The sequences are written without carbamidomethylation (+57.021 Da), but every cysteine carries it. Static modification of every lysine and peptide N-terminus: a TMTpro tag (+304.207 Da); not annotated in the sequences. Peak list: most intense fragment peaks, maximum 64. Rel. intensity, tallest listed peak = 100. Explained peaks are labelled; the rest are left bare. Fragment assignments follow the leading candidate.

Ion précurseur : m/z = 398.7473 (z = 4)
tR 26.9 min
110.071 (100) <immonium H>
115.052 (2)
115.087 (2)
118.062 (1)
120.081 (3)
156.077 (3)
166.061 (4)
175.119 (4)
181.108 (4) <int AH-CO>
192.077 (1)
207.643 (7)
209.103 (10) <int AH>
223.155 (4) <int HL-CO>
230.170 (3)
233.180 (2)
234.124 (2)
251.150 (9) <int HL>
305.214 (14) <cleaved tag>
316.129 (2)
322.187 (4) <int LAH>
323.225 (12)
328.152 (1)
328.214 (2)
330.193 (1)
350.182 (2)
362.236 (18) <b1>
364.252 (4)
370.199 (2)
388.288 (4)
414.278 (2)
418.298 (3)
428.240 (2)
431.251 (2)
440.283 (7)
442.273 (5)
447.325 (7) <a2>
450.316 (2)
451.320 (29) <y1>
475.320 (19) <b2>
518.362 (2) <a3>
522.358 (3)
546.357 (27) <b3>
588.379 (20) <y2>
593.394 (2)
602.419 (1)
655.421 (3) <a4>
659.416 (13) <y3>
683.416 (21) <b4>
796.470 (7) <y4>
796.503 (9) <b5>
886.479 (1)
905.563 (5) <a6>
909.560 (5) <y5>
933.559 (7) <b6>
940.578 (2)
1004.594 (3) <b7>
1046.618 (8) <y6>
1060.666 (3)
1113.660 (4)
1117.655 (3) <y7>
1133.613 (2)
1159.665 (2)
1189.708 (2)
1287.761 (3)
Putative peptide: GLAHLHAHK - 0.99
Molecular formula: C60[13C]14H120N18[15N]4O16 | Calculated mass: 1590.9604 Da | Precursor mass error: -0.2 ppm | Matched intensity: 76% | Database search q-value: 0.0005 | Protein: Misshapen-like kinase 1 (Mink1, F1LP90) | Residues: 140-148

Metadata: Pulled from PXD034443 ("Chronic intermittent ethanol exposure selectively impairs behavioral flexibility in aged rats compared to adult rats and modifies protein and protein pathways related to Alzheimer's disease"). Sampled organism(s): Rattus norvegicus. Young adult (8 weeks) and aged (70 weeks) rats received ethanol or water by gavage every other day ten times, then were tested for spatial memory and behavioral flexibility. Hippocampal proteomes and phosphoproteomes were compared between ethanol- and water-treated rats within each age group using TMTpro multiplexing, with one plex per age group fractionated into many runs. The sample: material: hippocampus; time: aged (70 weeks old at start); tmt mix: ethanol gavage and water gavage rats; fraction: 5. Protease used: trypsin. Instrument of acquisition: Q Exactive HF.